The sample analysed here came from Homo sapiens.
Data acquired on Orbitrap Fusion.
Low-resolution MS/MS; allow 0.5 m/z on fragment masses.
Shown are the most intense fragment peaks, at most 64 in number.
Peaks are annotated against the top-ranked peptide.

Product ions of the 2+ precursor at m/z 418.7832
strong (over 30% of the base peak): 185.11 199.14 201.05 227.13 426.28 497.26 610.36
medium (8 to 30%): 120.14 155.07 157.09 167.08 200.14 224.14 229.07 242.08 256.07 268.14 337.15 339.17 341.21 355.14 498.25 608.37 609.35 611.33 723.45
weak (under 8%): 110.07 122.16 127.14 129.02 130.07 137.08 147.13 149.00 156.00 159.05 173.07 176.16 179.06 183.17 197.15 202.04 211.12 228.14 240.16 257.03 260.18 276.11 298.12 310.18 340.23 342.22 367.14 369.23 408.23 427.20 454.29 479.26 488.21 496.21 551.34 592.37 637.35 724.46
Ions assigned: 185.11 y1, 298.12 y2, 369.23 y3, 426.28 y4, 497.26 y5, 610.36 y6, 723.45 y7, 227.13 b2, 167.08 y1-H2O, 408.23 y4-H2O, 479.26 y5-H2O, 592.37 y6-H2O, 199.14 a2, 427.20 y4 isotope, 498.25 y5 isotope, 611.33 y6 isotope, 724.46 y7 isotope
Best match: LILAGALR[Label:13C(6)15N(4)] (confidence 99%)
Monoisotopic mass: 835.5519 Da
Precursor mass error: -0.1 ppm
Intensity explained: 52%
Precursor neutral mass: 835.552 Da